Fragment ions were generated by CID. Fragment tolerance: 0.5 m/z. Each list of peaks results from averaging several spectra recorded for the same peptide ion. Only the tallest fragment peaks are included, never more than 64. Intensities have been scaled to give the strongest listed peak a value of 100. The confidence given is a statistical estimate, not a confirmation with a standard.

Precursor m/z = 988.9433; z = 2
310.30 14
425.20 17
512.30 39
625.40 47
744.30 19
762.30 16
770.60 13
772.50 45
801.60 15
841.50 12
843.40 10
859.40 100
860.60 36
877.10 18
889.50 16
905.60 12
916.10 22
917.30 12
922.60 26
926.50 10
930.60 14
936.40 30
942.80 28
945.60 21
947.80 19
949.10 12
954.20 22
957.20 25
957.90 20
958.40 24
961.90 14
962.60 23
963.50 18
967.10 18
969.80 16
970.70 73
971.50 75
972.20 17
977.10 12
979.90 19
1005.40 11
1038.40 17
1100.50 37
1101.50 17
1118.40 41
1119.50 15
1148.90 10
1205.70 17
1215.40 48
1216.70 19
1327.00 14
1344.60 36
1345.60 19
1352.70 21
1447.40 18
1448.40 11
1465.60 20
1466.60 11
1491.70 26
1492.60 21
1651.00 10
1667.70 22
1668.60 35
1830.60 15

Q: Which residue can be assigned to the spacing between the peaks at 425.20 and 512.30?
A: Gap: 87.10 | Match: serine (S) | Residue mass: 87.03

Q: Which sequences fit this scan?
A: LDEQM[+15.9949]EDLQSFLSDYK - 98%

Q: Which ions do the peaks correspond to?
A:
- 859.40: y7+
- 1215.40: y10+
- 625.40: y5+
- 772.50: y6+
- 1118.40: b9+
- 512.30: y4+
- 1100.50: y9+
- 1344.60: y11+
- 860.60: y7+ 13C
- 1491.70: y12+
- 1667.70: b14+
- 1352.70: b11+
- 1492.60: y12+ 13C
- 1465.60: b12+
- 1345.60: y11+ 13C
- 979.90: p-H2O++
- 744.30: b6-H2O+
- 877.10: b7+
- 1205.70: b10+
- 1101.50: y9+ 13C
- 425.20: y3+
- 762.30: b6+
- 1119.50: b9+ 13C
- 1830.60: b15+
- 310.30: y2+
- 1466.60: b12+ 13C